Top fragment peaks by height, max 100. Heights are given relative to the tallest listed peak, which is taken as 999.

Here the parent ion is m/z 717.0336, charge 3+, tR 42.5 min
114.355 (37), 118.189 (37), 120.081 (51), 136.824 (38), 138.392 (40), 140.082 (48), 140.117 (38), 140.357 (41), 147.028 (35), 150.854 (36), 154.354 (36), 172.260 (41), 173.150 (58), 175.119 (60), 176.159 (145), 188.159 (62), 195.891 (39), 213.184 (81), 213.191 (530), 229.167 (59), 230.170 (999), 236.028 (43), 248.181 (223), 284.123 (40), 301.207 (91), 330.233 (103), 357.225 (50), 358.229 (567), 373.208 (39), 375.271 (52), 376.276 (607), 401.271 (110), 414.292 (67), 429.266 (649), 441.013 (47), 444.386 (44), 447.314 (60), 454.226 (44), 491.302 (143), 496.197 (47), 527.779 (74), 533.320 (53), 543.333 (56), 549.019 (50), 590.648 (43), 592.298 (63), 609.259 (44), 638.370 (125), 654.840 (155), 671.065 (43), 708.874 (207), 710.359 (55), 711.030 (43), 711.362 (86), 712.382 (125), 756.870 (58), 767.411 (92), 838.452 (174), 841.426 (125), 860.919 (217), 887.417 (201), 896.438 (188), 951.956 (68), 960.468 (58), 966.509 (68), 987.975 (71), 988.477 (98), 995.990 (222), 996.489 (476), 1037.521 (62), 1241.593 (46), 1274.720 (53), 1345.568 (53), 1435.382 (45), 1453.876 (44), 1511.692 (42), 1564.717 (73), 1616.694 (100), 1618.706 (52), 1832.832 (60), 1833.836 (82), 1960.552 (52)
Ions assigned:
120.081 → immonium F
230.170 → whole tag
284.123 → internal PGE
330.233 → a1
358.229 → b1
376.276 → y1
401.271 → a2
429.266 → b2
491.302 → y2
527.779 → b8 2+
592.298 → b9 2+
638.370 → y3
654.840 → y9 2+
710.359 → y10-H2O 2+
711.030 → precursor-H2O 3+
711.362 → precursor-NH3 3+
712.382 → b5
767.411 → y4
838.452 → y5
841.426 → b6
860.919 → y13 2+
887.417 → b14 2+
896.438 → y14 2+
966.509 → y6
1037.521 → b8-NH3
Match: [TMT6plex]-QAPGEEGREQAEFDK[TMT6plex]
Probability correct: 0.99
Theoretical neutral mass: 2148.0853 Da | Precursor error: -2.9 ppm | Share of listed intensity explained: 53% | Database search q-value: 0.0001 | Protein: Synemin (SYNM, A0A9L0S1K2) | Protein positions: 1517-1531 | Organism: Equus caballus | Precursor neutral mass: 2148.079 Da | Stretches of unproven order: P3-E5, G7-R8

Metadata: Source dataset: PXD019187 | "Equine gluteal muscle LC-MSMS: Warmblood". The analysed material came from Equus caballus. Proteolysis: trypsin. Instrument | Q Exactive HF.